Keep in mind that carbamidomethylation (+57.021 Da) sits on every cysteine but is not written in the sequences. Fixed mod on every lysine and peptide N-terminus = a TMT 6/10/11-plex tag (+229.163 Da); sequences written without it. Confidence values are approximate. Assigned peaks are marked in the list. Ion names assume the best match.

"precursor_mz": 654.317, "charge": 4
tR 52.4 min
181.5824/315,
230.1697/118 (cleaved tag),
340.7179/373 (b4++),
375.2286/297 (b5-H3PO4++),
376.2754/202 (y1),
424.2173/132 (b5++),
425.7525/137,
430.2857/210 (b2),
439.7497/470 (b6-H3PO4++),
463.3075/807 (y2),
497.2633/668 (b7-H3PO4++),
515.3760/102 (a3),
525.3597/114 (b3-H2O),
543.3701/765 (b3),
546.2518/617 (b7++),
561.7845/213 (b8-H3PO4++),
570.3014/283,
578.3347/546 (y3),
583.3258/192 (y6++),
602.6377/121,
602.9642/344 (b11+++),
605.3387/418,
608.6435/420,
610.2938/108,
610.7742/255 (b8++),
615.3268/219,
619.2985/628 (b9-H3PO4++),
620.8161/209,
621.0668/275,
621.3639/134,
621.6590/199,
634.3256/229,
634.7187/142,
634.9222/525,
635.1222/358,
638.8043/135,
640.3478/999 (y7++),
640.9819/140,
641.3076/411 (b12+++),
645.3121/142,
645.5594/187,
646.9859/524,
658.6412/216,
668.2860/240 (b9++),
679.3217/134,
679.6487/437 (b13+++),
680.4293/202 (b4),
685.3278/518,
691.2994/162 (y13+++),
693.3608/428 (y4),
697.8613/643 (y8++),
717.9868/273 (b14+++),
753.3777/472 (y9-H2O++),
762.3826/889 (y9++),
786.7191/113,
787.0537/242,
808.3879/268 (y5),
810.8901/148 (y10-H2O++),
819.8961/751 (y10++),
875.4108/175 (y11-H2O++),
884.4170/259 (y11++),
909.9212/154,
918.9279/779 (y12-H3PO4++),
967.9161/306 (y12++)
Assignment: LSIHS[+79.9663]EDEDNKDDDSK
Certainty: secure, 99%
Bonds covered: 14 of 15
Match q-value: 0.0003
From protein: Helicase ATP-binding domain-containing protein (PF3D7_1302500, Q8IET9)
Taxon: Plasmodium falciparum
Measured neutral mass: 2613.239 Da
Order taken from the database: L1-S2

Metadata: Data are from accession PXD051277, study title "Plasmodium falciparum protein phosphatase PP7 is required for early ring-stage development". The origin of the sample is Plasmodium falciparum 3D7. Sample details: strain: 3D7 DiCre PP7-HA:loxP; material: schizonts (saponin-lysed parasite pellet); medium: RPMI 1640 with Albumax II in human erythrocytes; extract: SMOAC phosphopeptide enrichment, basic reversed-phase fractionation; tmt channels: vehicle (DMSO) vs rapamycin-induced PP7 disruption, 5 each; fraction: fraction 4. The proteins underwent trypsin digestion. These are CID spectra acquired on Orbitrap Eclipse.